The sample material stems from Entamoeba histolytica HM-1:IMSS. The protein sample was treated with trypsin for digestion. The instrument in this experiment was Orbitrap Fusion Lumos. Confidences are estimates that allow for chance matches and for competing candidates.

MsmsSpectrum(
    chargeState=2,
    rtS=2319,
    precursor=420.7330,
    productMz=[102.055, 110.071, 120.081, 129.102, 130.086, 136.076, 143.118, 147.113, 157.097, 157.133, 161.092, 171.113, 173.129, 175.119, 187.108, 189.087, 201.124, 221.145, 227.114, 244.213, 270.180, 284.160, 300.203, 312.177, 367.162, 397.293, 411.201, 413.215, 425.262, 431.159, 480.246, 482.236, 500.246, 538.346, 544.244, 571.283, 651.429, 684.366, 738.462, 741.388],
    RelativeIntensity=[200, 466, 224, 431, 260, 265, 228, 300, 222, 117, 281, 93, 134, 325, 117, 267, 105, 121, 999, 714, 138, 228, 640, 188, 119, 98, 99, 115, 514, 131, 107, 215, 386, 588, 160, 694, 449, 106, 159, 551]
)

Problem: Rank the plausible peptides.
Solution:
1. VGIASSVHA | confident, 99%

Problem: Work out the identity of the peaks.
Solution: [(227.11, "y(2)"), (571.28, "y(6)"), (741.39, "y(8)"), (110.07, "Imm-H"), (129.10, "a(2)"), (500.25, "y(5)"), (157.10, "b(2)"), (482.24, "y(5)-H2O"), (270.18, "b(3)"), (413.22, "y(4)"), (684.37, "y(7)"), (411.20, "SSVH internal")]
Likely interfering peptide: TSLLLHR (2+), giving y(1) 175.12, b(2) 189.09, y(2) 312.18, y(3) 425.26, y(4) 538.35, y(5) 651.43, y(6) 738.46